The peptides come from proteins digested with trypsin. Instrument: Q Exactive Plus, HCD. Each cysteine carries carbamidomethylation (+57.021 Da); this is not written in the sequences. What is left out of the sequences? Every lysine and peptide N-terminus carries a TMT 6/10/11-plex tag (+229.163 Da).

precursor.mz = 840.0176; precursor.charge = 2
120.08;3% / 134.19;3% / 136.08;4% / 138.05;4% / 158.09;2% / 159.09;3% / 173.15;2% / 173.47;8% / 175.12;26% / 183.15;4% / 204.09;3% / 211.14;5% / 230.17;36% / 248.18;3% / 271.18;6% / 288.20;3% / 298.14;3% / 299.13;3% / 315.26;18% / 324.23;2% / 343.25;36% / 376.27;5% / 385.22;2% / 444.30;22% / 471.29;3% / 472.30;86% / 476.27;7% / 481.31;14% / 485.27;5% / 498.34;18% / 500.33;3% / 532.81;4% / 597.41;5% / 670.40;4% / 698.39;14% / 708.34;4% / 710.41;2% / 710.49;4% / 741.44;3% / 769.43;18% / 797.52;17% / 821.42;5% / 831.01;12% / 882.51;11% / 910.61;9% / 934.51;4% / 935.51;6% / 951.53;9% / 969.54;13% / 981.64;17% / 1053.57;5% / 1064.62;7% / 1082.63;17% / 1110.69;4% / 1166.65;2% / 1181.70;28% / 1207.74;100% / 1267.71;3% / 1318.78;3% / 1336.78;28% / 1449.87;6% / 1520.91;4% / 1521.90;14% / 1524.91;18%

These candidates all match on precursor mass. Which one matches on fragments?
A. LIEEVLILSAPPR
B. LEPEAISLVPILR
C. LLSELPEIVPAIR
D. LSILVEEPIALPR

Candidate B. Number of matched b and y ions: 3 for A, 19 for B, 4 for C and 3 for D.

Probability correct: 99%
Peak assignments: 175.12 is y_1 | 288.20 is y_2 | 498.34 is y_4 | 597.41 is y_5 | 710.49 is y_6 | 797.52 is y_7 | 910.61 is y_8 | 981.64 is y_9 | 1110.69 is y_10 | 1207.74 is y_11 | 1336.78 is y_12 | 343.25 is b_1 | 472.30 is b_2 | 698.39 is b_4 | 769.43 is b_5 | 882.51 is b_6 | 969.54 is b_7 | 1082.63 is b_8 | 1181.70 is b_9 | 158.09 is y_1-NH3 | 271.18 is y_2-NH3 | 481.31 is y_4-NH3 | 1318.78 is y_12-H2O | 951.53 is b_7-H2O | 1064.62 is b_8-H2O | 315.26 is a_1 | 444.30 is a_2 | 670.40 is a_4 | 741.44 is a_5 | 831.01 is parent-H2O²⁺ | 183.15 is internal PI-CO | 211.14 is internal PI | 298.14 is internal PEA | 324.23 is internal PIL | 230.17 is whole tag